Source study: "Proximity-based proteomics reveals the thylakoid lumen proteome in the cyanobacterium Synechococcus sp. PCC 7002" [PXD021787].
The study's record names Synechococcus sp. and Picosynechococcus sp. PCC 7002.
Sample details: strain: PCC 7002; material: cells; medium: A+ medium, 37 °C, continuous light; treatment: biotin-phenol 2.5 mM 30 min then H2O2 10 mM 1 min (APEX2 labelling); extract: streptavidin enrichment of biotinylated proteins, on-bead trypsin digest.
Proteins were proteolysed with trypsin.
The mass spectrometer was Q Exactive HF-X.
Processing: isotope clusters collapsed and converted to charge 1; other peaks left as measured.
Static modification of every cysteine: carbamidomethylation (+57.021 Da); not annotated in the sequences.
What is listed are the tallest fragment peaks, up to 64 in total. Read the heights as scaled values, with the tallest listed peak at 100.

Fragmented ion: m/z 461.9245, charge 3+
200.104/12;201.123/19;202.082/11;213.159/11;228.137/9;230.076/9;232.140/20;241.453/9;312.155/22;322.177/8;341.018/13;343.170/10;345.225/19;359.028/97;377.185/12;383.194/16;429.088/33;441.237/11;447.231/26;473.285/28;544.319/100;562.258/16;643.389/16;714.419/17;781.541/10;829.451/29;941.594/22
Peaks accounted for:
| m/z | ion |
|---|---|
| 345.225 | y3+ |
| 473.285 | y4+ |
| 544.319 | y5+ |
| 643.389 | y6+ |
| 714.419 | y7+ |
| 829.451 | y8+ |
| 201.123 | b2+ |
| 312.155 | internal-PVD |
| 383.194 | internal-PVDA |
Proposed sequence: SLGTPVDAVAQAVR
How sure: near certain, 99%
Also possible: nothing close
Modified residues: none
Chemical formula: C59H102N18O20
Calculated monoisotopic mass: 1382.7518 Da
Precursor error: -0.1 ppm
Explained intensity: 44%
Protein match: Allophycocyanin alpha subunit (apcA, B1XQM2)